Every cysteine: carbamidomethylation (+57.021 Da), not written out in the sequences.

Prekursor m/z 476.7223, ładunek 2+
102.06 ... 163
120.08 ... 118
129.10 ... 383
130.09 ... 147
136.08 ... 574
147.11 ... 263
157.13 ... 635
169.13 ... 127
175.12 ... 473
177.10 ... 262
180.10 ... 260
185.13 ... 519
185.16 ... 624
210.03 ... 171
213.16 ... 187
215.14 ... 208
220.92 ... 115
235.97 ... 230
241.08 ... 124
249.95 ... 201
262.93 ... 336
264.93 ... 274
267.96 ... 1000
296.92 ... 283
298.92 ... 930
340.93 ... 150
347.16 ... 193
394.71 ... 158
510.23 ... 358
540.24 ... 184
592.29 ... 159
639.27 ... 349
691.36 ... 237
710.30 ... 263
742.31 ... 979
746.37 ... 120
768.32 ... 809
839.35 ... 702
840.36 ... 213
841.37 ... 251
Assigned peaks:
  175.12 y1
  347.16 y3
  510.23 y4
  639.27 y5
  768.32 y6
  839.35 y7
  185.13 b2
  157.13 a2
  102.06 imm. E
  136.08 imm. Y
Best hit: LAEEYGDR (confidence 99%)
Chemical formula: C40H61N11O16 | Theoretical neutral mass: 951.4298 Da | Mass error: +0.3 ppm | Share of listed intensity explained: 35% | Bonds covered: 6 of 7 | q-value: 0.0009 | Organism: Bacillus subtilis | Neutral mass: 951.430 Da | Residues whose order the peaks leave open: G6-D7

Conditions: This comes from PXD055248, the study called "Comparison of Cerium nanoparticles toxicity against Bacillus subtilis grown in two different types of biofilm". The sample analysed here came from Bacillus subtilis. Experimental condition: strain: NCIB3610. The protein sample was treated with trypsin for digestion. Measured on Q Exactive.